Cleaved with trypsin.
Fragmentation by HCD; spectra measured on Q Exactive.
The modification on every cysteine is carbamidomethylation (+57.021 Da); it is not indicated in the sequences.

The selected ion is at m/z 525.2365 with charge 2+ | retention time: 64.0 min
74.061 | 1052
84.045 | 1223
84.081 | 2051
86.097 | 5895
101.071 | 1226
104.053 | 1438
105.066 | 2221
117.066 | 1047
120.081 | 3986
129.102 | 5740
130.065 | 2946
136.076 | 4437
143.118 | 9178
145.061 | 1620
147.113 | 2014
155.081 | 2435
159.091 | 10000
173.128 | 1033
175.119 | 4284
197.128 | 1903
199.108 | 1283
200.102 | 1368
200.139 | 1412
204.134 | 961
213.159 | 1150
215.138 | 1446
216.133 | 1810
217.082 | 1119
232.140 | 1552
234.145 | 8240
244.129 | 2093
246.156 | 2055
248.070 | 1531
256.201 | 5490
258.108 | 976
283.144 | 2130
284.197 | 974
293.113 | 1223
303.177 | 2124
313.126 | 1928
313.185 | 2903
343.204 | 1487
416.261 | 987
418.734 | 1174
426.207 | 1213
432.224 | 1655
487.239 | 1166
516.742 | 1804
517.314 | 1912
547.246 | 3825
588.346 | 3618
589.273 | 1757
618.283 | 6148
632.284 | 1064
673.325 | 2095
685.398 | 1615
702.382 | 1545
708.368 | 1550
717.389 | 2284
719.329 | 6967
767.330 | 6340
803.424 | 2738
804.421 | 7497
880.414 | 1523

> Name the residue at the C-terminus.
It is arginine (R).

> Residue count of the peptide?
10 residues in total.

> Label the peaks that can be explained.
y1 (175.12), y2 (232.14), y3 (303.18), y4 (432.22), y5 (547.25), y6 (618.28), y7 (719.33), b2 (145.06), b3-H2O (313.13), a2 (117.07), EAG internal (258.11), imm(T) (74.06), imm(E-H2O) (84.05), imm(W) (159.09)

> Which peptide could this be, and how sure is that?
GSWTADEAGR
Reliability: 99%

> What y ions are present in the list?
y1, y2, y3, y4, y5, y6 and y7.